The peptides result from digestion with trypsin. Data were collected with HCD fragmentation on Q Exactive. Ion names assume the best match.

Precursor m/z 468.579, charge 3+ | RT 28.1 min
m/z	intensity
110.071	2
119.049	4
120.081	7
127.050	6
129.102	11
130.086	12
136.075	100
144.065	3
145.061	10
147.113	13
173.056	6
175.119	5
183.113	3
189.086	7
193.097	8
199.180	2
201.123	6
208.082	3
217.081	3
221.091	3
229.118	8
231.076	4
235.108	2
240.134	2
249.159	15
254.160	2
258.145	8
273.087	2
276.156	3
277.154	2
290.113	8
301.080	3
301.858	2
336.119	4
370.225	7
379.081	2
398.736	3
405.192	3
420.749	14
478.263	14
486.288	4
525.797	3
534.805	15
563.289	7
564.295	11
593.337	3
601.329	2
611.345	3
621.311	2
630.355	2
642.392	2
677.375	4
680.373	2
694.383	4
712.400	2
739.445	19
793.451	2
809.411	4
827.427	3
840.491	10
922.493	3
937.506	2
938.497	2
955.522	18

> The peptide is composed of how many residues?
12 amino acid residues.

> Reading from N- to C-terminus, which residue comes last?
Lysine, i.e. K.

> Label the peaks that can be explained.
147.113: y1 +K, 276.156: y2 +E, 486.288: y4 +PL, 642.392: y5 +R, 739.445: y6 +P, 370.225: y6²⁺, 840.491: y7 +T, 420.749: y7²⁺, 955.522: y8 +D, 478.263: y8²⁺, 534.805: y9²⁺ +I, 173.056: b2 +DG, 336.119: b3 +Y, 129.102: y1-H2O, 130.086: y1-NH3, 258.145: y2-H2O, 937.506: y8-H2O, 938.497: y8-NH3, 525.797: y9-H2O²⁺, 145.061: a2, 189.086: int. DT-CO, 193.097: int. GY-CO, 201.123: int. ID-CO, 217.081: int. DT, 221.091: int. GY, 229.118: int. ID, 249.159: int. YI-CO, 254.160: int. PR, 277.154: int. YI, 593.337: int. PRPLE, 136.075: Imm-Y

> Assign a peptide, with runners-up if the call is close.
1. DGYIDTPRPLEK [0.99]